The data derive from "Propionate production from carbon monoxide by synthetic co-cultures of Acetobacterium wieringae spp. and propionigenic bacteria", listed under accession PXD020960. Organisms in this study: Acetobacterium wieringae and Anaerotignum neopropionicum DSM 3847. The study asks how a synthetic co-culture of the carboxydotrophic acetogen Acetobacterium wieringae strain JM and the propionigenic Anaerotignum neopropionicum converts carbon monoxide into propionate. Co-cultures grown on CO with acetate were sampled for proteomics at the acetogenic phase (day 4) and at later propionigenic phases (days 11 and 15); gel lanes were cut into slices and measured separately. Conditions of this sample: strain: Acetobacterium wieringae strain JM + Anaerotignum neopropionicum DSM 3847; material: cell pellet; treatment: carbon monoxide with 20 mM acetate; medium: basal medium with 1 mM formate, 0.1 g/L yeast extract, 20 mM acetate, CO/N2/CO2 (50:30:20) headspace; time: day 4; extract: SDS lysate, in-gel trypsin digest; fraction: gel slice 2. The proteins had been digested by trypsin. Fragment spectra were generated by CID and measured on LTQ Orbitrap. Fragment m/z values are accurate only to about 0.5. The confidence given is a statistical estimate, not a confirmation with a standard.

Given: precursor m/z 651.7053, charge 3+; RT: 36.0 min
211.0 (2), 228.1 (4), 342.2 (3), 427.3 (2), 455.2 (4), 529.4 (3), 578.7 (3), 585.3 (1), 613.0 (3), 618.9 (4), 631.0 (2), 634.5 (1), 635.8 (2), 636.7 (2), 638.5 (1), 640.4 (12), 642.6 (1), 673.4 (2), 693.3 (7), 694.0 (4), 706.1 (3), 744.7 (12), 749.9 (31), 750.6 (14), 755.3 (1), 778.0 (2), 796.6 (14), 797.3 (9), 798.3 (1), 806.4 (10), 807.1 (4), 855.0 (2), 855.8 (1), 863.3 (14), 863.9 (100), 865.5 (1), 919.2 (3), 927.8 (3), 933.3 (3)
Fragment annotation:
mz,ion
636.7,y11(2+)
693.3,y12(2+) +N
749.9,y13(2+) +I
806.4,y14(2+) +I
863.9,y15(2+) +N
927.8,y16(2+) +Q
618.9,y16(3+)
228.1,b2 +VQ
342.2,b3 +N
455.2,b4 +I
427.3,a4
Putative IDs: {"VQNIINELQGEKIDVIK": "probable"}
Monoisotopic mass: 1952.0942 Da
Bond coverage: 6 of 16
Observed mass: 1952.094 Da